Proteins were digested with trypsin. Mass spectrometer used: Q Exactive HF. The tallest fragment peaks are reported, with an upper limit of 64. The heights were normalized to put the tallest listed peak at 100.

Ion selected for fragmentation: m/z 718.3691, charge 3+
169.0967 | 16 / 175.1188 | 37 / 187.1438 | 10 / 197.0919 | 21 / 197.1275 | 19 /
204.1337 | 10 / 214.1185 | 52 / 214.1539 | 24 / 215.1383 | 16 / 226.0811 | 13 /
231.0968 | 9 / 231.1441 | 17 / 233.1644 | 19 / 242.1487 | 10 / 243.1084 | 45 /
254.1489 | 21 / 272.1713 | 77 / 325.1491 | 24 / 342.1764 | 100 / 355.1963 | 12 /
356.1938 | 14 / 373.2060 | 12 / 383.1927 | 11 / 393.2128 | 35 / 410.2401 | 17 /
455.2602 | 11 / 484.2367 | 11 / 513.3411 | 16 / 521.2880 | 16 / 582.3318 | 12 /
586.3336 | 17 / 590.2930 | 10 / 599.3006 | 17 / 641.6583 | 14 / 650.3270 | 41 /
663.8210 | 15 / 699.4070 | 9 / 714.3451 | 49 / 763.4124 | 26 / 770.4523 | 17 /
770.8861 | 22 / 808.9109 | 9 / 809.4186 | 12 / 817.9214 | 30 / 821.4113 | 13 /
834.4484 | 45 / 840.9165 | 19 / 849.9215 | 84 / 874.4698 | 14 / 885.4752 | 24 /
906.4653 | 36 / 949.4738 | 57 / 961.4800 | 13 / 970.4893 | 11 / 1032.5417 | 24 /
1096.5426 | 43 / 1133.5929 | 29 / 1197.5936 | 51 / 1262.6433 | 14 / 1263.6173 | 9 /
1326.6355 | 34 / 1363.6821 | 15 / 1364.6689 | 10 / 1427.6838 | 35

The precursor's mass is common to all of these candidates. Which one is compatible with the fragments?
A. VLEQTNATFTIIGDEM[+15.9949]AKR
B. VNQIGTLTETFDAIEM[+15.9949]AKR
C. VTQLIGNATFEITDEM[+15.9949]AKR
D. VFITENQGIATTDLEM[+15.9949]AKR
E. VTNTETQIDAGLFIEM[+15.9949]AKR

It is B, VNQIGTLTETFDAIEM[+15.9949]AKR. Matched b and y ion counts: 4 for A, 21 for B, 5 for C, 4 for D and 4 for E.

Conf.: high, 99%
Annotated peaks: 342.1764 b3; 849.9215 y15++; 949.4738 y8; 214.1185 b2; 1197.5936 y10; 714.3451 y12++; 834.4484 y7; 243.1084 int. NQ; 1096.5426 y9; 650.3270 y5; 175.1188 y1; 906.4653 y16++; 1427.6838 y12; 1326.6355 y11; 817.9214 y15-CH4SO++; 1133.5929 y10-CH4SO; 763.4124 y6; 885.4752 y8-CH4SO; 325.1491 b3-NH3; 214.1539 int. QI-CO; 1032.5417 y9-CH4SO; 770.8861 y13++; 197.0919 b2-NH3; 840.9165 y15-H2O++; 197.1275 int. TL-H2O; 770.4523 y7-CH4SO; 599.3006 y10++; 586.3336 y5-CH4SO; 521.2880 y4; 215.1383 int. TL; 1363.6821 y12-CH4SO; 663.8210 y11++; 1262.6433 y11-CH4SO; 356.1938 int. NQI; 874.4698 y16-CH4SO++; 821.4113 y14++; 961.4800 y17-H2O++; 373.2060 y6-H2O++; 455.2602 b4; 970.4893 y17++; 187.1438 int. TL-CO; 590.2930 y10-H2O++; 242.1487 int. QI; 231.0968 int. TE